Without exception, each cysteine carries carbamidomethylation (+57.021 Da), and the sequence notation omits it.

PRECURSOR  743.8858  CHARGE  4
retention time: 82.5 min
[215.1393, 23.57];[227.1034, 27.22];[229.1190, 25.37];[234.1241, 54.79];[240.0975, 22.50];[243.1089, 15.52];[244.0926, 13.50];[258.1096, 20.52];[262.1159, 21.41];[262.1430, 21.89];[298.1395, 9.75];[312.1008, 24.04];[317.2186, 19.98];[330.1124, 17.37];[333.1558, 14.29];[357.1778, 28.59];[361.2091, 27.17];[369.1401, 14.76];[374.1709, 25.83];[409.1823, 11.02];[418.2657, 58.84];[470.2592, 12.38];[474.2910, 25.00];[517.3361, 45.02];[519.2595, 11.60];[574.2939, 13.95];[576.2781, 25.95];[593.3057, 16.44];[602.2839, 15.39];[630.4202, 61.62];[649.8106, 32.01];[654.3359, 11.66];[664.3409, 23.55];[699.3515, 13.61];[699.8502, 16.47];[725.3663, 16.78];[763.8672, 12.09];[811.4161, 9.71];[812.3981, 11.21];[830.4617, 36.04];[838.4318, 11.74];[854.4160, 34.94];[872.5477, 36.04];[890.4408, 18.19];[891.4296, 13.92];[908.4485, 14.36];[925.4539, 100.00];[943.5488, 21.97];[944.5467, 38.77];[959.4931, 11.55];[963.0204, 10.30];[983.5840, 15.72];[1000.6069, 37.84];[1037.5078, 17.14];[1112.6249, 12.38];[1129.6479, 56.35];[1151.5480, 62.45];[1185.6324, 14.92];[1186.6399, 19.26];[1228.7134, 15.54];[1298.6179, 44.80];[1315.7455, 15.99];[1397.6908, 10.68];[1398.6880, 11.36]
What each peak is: y3 +GIK (317.2186), y4 +T (418.2657), y5 +V (517.3361), y6 +L (630.4202), y8 +EI (872.5477), y9 +Q (1000.6069), y10 +E (1129.6479), y11 +V (1228.7134), y12 +S (1315.7455), b2 +NF (262.1159), b3 +A (333.1558), b6 +AIH (654.3359), b7 +A (725.3663), b8 +E (854.4160), b9 +A (925.4539), b11 +PE (1151.5480), b11^2+ (576.2781), b12 +F (1298.6179), b12^2+ (649.8106), b13 +V (1397.6908), b13^2+ (699.3515), b14^2+ +E (763.8672), y9-NH3 (983.5840), y10-NH3 (1112.6249), a2 (234.1241), PE internal (227.1034), VE internal (229.1190), EQ-H2O internal (240.0975), EQ internal (258.1096), EAP internal (298.1395), VEQ internal (357.1778), PEF internal (374.1709), HAEA internal (409.1823), PEFVE internal (602.2839), b13^2+ 13C (699.8502), b13 13C (1398.6880)
Interpretation: NFAAIHAEAPEFVEMSVEQEILVTGIK
Est. probability: 0.99
Modified residues: none
Chemical formula: C134H210N32O42S
Calculated monoisotopic mass: 2971.5001 Da
Share of listed intensity explained: 67%
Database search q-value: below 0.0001
Observed mass: 2971.514 Da
Order taken from the database: N1-F2, A4-H6, P10-E11, E20-I21, G25-K27

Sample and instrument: Protein digestion was performed with trypsin. Peptide fragmentation: HCD.